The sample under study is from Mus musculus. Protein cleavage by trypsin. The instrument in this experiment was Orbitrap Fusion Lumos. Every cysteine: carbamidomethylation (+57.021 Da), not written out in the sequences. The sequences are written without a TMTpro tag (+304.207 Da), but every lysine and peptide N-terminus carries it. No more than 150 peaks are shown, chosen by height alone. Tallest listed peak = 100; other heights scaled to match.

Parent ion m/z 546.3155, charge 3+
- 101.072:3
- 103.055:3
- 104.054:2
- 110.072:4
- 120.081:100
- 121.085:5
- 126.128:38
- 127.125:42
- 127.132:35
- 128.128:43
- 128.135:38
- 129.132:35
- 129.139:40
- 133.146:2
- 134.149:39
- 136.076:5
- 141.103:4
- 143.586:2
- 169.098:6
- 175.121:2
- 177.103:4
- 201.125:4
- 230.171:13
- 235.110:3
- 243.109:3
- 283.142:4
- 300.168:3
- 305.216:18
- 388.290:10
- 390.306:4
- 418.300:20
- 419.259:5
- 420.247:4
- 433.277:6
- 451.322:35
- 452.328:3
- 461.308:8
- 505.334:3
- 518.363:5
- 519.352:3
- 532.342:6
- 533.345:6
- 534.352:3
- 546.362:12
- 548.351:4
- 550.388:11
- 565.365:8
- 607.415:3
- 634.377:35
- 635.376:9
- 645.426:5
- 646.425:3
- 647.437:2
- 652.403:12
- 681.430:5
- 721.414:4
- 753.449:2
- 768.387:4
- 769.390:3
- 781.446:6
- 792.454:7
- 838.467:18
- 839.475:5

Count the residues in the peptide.
9 residues in total.

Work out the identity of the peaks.
  451.322 y1 +K
  565.365 y2 +N
  652.403 y3 +S
  418.300 b1 +L
  519.352 b2 +T
  634.377 b3 +D
  781.446 b4 +F
  838.467 b5 +G
  390.306 a1
  753.449 a4
  235.110 internal-FS
  120.081 immonium F
  305.216 whole tag
  126.128 reporter ion
  127.125 reporter ion
  127.132 reporter ion
  128.128 reporter ion
  128.135 reporter ion
  129.132 reporter ion
  129.139 reporter ion
  133.146 reporter ion
  134.149 reporter ion
  121.085 immonium F iso1
  452.328 y1 iso1
  635.376 b3 iso1
  839.475 b5 iso1

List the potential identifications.
LTDFGFSNK [0.99]

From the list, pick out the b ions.
b1, b2, b3, b4 and b5.

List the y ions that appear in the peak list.
y1, y2 and y3.